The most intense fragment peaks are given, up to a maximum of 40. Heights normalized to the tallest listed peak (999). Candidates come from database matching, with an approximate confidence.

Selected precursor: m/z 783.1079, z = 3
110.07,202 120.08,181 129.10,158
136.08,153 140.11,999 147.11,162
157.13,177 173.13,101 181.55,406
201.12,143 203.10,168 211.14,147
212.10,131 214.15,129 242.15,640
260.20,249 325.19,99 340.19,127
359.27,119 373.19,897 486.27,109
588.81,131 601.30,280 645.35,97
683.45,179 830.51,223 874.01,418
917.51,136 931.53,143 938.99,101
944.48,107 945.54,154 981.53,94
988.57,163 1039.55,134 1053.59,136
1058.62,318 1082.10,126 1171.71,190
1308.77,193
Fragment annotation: 147.11 y1 +K, 260.20 y2 +I, 359.27 y3 +V, 683.45 y6 +PNI, 830.51 y7 +F, 945.54 y8 +D, 1058.62 y9 +L, 1171.71 y10 +L, 1308.77 y11 +H, 874.01 y15++, 931.53 y16++ +D, 1053.59 y18++ +ML, 1082.10 y19++ +G, 242.15 b2 +K(+56.03)G, 373.19 b3 +M, 486.27 b4 +L, 601.30 b5 +D, 1039.55 b9, 588.81 b10++ +H, 645.35 b11++ +L, 129.10 y1-H2O, 157.13 a1, 214.15 a2, 211.14 int(PL), 212.10 int(PN), 325.19 int(PNI), 340.19 int(PLE), 110.07 immonium H, 120.08 immonium F
Likeliest peptide: K(+56.03)GMLDPLEVHLLDFPNIVIK
How sure: 85%
Also possible: other (15%)
Chemical formula: C110H179N25O29S
Calculated mass: 2346.3021 Da
Intensity explained: 71%
Backbone bonds with an ion: 14 of 19
Source protein: Pre-mRNA-processing-splicing factor 8 (PRPF8, Q6P2Q9)
Residues: 1866-1885
Species: Homo sapiens
Stretches of unproven order: P6-V9, P15-I17

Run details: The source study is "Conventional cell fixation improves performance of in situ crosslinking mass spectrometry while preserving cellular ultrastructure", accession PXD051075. The study covers Escherichia coli and Homo sapiens. Recorded for this sample: strain: A549; material: cells; treatment: 4% formaldehyde fixation; dose: 1 mM labeling reagent; time: 30 min labeling; medium: Ham's F-12K with 10% FBS. Digestion: trypsin. Instrument = Orbitrap Eclipse; fragmentation = HCD.